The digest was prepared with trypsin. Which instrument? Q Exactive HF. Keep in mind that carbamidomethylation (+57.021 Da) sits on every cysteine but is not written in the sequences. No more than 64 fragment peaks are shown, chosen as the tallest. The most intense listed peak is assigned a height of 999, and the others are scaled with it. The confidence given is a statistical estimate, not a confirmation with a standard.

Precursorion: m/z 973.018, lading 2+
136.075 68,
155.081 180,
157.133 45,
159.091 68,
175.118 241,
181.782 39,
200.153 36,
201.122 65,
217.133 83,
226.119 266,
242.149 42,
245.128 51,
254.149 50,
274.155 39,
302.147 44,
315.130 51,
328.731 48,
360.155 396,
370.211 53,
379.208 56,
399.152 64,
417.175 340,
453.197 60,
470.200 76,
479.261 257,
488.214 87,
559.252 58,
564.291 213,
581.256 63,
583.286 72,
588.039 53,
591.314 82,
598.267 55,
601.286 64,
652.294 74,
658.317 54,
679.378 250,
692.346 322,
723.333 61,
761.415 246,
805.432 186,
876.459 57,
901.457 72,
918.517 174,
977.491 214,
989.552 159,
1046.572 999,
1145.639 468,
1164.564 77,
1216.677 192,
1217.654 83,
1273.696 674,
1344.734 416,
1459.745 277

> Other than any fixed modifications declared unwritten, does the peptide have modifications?
Nope.

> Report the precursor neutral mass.
The calculation (m/z − 1.00728) × 2 returns 1944.021 Da.

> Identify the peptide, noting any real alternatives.
  ALGPFDAGAVGALIQGQGFR - firm, 99%

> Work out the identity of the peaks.
155.081 is int. GP, 157.133 is a2, 175.118 is y1, 217.133 is int. PF-CO, 242.149 is b3, 245.128 is int. PF, 302.147 is int. GPF, 315.130 is int. DAGA, 360.155 is int. PFD, 379.208 is y3, 417.175 is int. GPFD, 488.214 is int. PFDAG, 559.252 is int. PFDAGA, 564.291 is y5, 583.286 is b6-H2O, 692.346 is y6, 805.432 is y7, 918.517 is y8, 989.552 is y9, 1046.572 is y10, 1145.639 is y11, 1216.677 is y12, 1273.696 is y13, 1344.734 is y14, 1459.745 is y15

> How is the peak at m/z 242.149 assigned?
The peak at m/z 242.149 is b3: the first 3 residues (ALG), charge 1+.

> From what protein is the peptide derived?
Cucumisin (LOC547512, K7LRM8), residues 406 to 425; the same sequence is also encoded elsewhere (other genes: 1).

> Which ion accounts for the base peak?
m/z 1046.572 represents y10, namely the last 10 residues (GALIQGQGFR), charge 1+.